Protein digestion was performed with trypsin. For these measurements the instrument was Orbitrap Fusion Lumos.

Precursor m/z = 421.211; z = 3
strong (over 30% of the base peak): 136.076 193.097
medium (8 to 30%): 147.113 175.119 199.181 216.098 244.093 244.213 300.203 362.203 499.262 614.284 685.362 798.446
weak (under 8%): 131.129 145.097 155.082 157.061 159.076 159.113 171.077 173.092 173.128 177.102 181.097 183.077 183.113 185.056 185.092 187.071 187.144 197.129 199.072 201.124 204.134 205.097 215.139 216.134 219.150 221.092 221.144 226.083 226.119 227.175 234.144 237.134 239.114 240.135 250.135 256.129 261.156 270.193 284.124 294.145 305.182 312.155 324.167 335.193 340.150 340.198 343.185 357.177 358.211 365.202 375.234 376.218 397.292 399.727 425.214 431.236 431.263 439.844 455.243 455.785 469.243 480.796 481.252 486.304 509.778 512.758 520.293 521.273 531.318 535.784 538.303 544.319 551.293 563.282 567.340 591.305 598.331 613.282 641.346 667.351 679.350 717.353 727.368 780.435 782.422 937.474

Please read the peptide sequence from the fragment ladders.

The neutral mass is 1260.611 Da for the 3+ precursor at m/z 421.211.

Beginning at water plus a proton (19.018), read the y ions from the C-terminus:
y1 147.113: +128.095 = K
y2 261.156: +114.043 = N
y3 362.203: +101.047 = T
y4 499.262: +137.059 = H
y5 598.331: +99.069 = V
y6 685.362: +87.031 = S
y7 798.446: +113.084 = L/I
Final y -> MH+: 463.17 = residues left unassigned

Reading, N- to C-terminus: <gap 463.17>LSVHTNK (unresolved stretches are given as masses). Any L could be I.

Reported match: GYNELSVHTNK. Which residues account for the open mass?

GYNE accounts for the 463.17 gap (calc. 463.170).
Whole peptide: calculated 1260.610 Da, measured 1260.611.

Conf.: 99%
Annotation:
136.076	imm. Y
147.113	y1
173.092	y3-NH3^2
173.128	int LS-CO
183.113	int LS-H2O
193.097	a2
201.124	int LS
216.098	int TN
221.092	b2
226.083	int NE-H2O
237.134	int VH
239.114	int HT
244.093	int NE
250.135	y4^2
261.156	y2
324.167	int SVH
343.185	y6^2
357.177	int NEL
362.203	y3
399.727	y7^2
425.214	int SVHT
455.243	y8-H2O^2
481.252	y4-H2O
499.262	y4
512.758	y9-NH3^2
521.273	y9^2
598.331	y5
667.351	y6-H2O
685.362	y6
780.435	y7-H2O
798.446	y7